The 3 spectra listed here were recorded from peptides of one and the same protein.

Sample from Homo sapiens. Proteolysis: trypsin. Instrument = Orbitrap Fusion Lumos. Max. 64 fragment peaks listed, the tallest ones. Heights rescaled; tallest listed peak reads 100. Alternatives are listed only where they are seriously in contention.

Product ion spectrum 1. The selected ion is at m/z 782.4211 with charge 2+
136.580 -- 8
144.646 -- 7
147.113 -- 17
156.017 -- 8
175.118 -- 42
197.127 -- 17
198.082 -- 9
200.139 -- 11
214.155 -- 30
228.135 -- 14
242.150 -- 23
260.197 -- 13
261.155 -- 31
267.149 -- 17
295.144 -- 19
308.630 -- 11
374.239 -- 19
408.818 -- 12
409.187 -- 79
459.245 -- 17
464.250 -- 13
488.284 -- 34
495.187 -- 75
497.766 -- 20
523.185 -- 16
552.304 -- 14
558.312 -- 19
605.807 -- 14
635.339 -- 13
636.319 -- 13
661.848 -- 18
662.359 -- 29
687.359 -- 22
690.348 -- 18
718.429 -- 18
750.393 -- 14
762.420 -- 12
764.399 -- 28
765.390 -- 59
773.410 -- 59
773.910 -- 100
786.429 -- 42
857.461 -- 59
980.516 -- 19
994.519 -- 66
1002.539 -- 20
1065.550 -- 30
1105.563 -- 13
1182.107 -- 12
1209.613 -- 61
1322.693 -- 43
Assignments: y1 = 175.118, y3 = 459.245, y4 = 558.312, y5 = 687.359, y6 = 786.429, y7 = 857.461, y8 = 994.519, y8(2+) = 497.766, y9 = 1065.550, y11 = 1209.613, y12 = 1322.693, y12(2+) = 661.848, b2 = 242.150, b6-H2O = 552.304, b7-NH3 = 690.348, a2 = 214.155, parent-H2O(2+) = 773.410, parent-NH3(2+) = 773.910
Ranking:
1) QLLGSAHAVEVFHR - 99%

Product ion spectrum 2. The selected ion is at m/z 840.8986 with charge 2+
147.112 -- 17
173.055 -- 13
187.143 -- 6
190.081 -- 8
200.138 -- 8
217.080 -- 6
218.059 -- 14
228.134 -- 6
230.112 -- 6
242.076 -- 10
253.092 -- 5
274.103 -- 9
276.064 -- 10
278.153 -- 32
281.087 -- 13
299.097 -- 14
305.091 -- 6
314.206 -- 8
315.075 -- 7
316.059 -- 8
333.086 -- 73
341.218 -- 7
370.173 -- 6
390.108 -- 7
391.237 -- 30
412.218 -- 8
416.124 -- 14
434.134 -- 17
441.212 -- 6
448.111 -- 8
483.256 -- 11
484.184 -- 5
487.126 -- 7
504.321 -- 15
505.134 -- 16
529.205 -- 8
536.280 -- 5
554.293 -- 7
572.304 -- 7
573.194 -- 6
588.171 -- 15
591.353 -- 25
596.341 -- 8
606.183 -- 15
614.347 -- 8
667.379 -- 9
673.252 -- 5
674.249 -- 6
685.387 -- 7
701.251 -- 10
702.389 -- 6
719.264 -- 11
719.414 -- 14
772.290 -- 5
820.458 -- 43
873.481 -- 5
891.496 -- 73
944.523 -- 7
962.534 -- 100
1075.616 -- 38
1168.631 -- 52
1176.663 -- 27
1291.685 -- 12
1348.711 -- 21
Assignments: y1 = 147.112, y2 = 278.153, y3 = 391.237, y4 = 504.321, y5 = 591.353, y6 = 719.414, y7 = 820.458, y8 = 891.496, y9 = 962.534, y10 = 1075.616, y11 = 1176.663, y12 = 1291.685, y13 = 1348.711, b2 = 173.055, b3 = 333.086, b4 = 390.108, b5 = 505.134, b6 = 606.183, b7 = 719.264, y6-NH3 = 702.389, y8-H2O = 873.481, y9-H2O = 944.523, b3-H2O = 315.075, b5-H2O = 487.126, b6-H2O = 588.171, b7-H2O = 701.251, b8-H2O = 772.290, a3 = 305.091, int DT = 217.080, int C(+57.02)G = 218.059, int TQ = 230.112, int GDT = 274.103, int DC(+57.02) = 276.064, int SLL = 314.206, int C(+57.02)GDT = 434.134, int DC(+57.02)GD = 448.111
Ranking:
1) GDC(+57.02)GDTLAATQSLLMK - 99%

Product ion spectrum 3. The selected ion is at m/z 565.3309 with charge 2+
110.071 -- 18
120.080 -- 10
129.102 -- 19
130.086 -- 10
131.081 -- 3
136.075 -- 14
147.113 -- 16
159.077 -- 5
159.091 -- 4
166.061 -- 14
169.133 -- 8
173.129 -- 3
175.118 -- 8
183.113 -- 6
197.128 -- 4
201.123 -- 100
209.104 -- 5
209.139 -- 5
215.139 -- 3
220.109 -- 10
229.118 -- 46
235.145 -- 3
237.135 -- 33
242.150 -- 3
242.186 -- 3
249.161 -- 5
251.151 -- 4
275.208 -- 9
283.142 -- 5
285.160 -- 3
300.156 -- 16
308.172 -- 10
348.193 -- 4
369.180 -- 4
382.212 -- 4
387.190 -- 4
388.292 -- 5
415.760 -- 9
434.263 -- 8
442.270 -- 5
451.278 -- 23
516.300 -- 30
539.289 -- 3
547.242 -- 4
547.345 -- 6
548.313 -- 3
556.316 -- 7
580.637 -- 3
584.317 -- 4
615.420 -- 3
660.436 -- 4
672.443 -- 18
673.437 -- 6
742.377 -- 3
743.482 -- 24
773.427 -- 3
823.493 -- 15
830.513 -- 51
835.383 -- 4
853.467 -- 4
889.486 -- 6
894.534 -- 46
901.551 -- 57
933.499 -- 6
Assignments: y1 = 147.113, y2 = 275.208, y3 = 388.292, y5 = 615.420, y6 = 672.443, y7 = 743.482, y8 = 830.513, y8(2+) = 415.760, y9 = 901.551, y9(2+) = 451.278, b2 = 229.118, b3 = 300.156, b4 = 387.190, b8 = 742.377, y1-H2O = 129.102, y1-NH3 = 130.086, y9-H2O(2+) = 442.270, b4-H2O = 369.180, a2 = 201.123, int AS-CO = 131.081, int AS = 159.077, int LK = 242.186
Ranking:
1) DLASAGNLLKK - 99%

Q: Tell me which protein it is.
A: Spectrin alpha chain, erythrocytic 1 (SPTA1, P02549).